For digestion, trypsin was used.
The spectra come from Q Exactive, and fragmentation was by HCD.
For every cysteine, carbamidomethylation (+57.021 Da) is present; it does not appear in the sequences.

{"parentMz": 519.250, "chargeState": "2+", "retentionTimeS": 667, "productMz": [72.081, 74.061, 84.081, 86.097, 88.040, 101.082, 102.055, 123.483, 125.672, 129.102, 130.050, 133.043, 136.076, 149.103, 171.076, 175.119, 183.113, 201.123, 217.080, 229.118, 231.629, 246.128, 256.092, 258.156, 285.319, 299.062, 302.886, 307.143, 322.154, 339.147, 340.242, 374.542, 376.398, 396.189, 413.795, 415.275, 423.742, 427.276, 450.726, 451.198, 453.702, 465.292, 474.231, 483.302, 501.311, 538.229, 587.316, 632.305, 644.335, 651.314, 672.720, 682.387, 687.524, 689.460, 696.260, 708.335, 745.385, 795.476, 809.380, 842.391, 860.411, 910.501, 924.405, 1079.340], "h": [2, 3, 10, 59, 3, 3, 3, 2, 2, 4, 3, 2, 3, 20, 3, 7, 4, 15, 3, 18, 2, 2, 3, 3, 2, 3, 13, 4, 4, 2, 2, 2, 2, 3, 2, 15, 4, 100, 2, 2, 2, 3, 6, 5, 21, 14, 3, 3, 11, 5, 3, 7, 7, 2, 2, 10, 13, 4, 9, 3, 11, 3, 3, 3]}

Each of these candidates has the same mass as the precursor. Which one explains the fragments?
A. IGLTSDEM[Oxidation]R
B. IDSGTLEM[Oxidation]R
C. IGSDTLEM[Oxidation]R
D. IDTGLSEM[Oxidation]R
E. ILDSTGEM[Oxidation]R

IDTGLSEM[Oxidation]R, option D.

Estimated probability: 99%
Fragment annotation:
* 175.119 = y(1)+
* 322.154 = y(2)+
* 451.198 = y(3)+
* 538.229 = y(4)+
* 651.314 = y(5)+
* 708.335 = y(6)+
* 809.380 = y(7)+
* 924.405 = y(8)+
* 229.118 = b(2)+
* 258.156 = y(2)-CH4SO+
* 474.231 = y(4)-CH4SO+
* 587.316 = y(5)-CH4SO+
* 644.335 = y(6)-CH4SO+
* 745.385 = y(7)-CH4SO+
* 396.189 = y(7)-H2O++
* 860.411 = y(8)-CH4SO+
* 453.702 = y(8)-H2O++
* 201.123 = a(2)+
* 74.061 = imm T
* 86.097 = imm L/I
* 88.040 = imm D
* 102.055 = imm E